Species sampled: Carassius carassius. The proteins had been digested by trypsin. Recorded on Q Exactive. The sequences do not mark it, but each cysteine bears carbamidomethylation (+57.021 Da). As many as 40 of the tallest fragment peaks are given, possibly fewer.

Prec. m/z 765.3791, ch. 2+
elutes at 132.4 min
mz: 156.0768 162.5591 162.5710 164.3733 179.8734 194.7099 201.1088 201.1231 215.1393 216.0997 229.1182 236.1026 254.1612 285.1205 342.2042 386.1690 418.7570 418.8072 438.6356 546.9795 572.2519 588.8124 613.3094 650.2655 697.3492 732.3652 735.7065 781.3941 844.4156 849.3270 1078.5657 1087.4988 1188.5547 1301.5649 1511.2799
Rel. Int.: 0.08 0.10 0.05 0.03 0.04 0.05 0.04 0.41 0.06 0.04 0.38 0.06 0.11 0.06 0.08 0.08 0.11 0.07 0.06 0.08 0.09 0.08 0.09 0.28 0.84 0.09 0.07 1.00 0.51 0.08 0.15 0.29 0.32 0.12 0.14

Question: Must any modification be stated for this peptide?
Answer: No, nothing to report.

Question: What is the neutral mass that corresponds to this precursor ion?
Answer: 1528.744 Da [(m/z − 1.00728) × 2].

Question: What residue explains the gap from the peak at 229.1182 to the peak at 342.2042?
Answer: Gap of 113.0860 observed, consistent with residue mass 113.0841 for leucine or isoleucine (L/I).

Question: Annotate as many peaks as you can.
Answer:
m/z 156.0768: y1 +H
m/z 285.1205: y2 +E
m/z 386.1690: y3 +T
m/z 697.3492: y6 +PTL
m/z 844.4156: y7 +F
m/z 1087.4988: y9 +NE
m/z 1188.5547: y10 +T
m/z 229.1182: b2 +DL
m/z 342.2042: b3 +L
m/z 201.1231: a2
m/z 215.1393: int LT
m/z 216.0997: int TN

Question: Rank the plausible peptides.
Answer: DLLTNEFPTLTEH
Probability: 0.99

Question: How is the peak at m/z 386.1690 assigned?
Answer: m/z 386.1690, ion y3, the last 3 residues (TEH), charge 1+.